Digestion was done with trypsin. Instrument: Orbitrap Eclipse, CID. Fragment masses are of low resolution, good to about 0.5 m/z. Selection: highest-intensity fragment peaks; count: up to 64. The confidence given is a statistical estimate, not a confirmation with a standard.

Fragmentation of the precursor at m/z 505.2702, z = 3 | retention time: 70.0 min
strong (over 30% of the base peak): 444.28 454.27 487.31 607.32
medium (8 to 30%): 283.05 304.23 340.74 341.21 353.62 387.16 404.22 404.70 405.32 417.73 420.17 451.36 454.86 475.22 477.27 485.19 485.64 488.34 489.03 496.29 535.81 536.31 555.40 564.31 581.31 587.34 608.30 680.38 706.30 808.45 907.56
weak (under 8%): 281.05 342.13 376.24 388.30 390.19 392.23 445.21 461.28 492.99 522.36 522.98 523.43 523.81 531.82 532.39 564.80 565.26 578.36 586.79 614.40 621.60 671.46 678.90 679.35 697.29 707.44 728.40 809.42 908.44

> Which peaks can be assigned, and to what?
y3 +PDR at 387.16; y4 +G at 444.28; y5 +Y at 607.32; y5²⁺ at 304.23; y6 +V at 706.30; y6²⁺ at 353.62; y7²⁺ +Q at 417.73; y9²⁺ +EV at 531.82; b2 +[TMTpro]-FE at 581.31; b3 +V at 680.38; b4 +Q at 808.45; b5 +V at 907.56; b5²⁺ at 454.27; b6²⁺ +Y at 535.81; b7²⁺ +G at 564.31; b7-H2O²⁺ at 555.40; y3 isotope at 388.30; y5 isotope at 608.30; y6 isotope at 707.44; b4 isotope at 809.42; b5 isotope at 908.44

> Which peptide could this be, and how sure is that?
[TMTpro]-FEVQVYGPDR, probability 99%

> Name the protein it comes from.
Ig-like domain repeat protein (KY5_3740, A0A291QB17), residues 591 to 600.

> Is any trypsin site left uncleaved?
No.